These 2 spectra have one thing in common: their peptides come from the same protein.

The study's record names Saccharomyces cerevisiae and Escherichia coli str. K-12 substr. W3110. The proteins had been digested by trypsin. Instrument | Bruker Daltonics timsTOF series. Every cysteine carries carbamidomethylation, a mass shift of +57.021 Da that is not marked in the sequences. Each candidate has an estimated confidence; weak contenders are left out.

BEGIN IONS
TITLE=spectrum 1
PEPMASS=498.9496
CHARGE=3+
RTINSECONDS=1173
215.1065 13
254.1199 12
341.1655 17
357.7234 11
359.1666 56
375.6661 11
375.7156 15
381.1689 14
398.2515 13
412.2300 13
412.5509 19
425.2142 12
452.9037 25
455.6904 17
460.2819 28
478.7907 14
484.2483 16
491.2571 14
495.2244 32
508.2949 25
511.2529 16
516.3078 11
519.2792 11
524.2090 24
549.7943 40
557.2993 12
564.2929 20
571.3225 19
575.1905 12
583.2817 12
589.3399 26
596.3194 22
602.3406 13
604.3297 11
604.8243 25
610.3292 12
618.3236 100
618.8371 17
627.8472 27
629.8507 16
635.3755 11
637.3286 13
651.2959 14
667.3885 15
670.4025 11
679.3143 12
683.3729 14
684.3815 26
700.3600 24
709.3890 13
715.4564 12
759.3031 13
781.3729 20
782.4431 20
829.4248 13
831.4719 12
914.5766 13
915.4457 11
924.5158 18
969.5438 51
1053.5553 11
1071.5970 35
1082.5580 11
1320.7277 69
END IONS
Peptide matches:
  RSDVIEIREHLK (confidence 0.99)
Fragment ions:
y6^2+ 398.2515
y7 924.5158
b3 359.1666
b5 571.3225
b6 700.3600
b8 969.5438
b9^2+ 549.7943
b10^2+ 618.3236
y4-H2O 508.2949
y11-H2O 1320.7277

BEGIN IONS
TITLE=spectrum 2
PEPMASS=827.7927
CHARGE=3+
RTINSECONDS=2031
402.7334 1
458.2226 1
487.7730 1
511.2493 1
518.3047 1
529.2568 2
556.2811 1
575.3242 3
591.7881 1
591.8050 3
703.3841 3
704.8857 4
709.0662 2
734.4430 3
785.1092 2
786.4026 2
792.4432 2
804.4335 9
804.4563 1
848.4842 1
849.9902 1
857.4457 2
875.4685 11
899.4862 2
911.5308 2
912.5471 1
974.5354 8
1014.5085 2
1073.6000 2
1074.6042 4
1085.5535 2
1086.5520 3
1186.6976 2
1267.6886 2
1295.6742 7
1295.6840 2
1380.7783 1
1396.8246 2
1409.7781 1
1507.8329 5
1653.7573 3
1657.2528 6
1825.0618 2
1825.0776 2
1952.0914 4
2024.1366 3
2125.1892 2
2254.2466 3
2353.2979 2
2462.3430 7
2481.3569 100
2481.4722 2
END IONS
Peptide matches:
  GAVETAEKLDAPLIVVATQGGKSAR (confidence 0.99)
Fragment ions:
y5 518.3047
y6 575.3242
y7 703.3841
y8 804.4335
y9 875.4685
y10 974.5354
y10^2+ 487.7730
y11 1073.6000
y12 1186.6976
y14 1396.8246
y15^2+ 734.4430
y17^2+ 848.4842
y18^2+ 912.5471
y20 2024.1366
y21 2125.1892
y22 2254.2466
y23 2353.2979
y23^3+ 785.1092
b5 458.2226
b6 529.2568
b8 786.4026
b9 899.4862
b10 1014.5085
b11 1085.5535
b12^2+ 591.8050
b13 1295.6840
b14^2+ 704.8857
b15 1507.8329
y9-H2O 857.4457
b6-H2O 511.2493
a13 1267.6886
precursor 2481.3569

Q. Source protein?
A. Pyruvate kinase I (pykF, P0AD62, Escherichia coli).

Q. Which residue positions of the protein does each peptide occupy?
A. RSDVIEIREHLK (197-208), GAVETAEKLDAPLIVVATQGGKSAR (361-385).

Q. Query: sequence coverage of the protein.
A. 37 of its 470 residues (8%).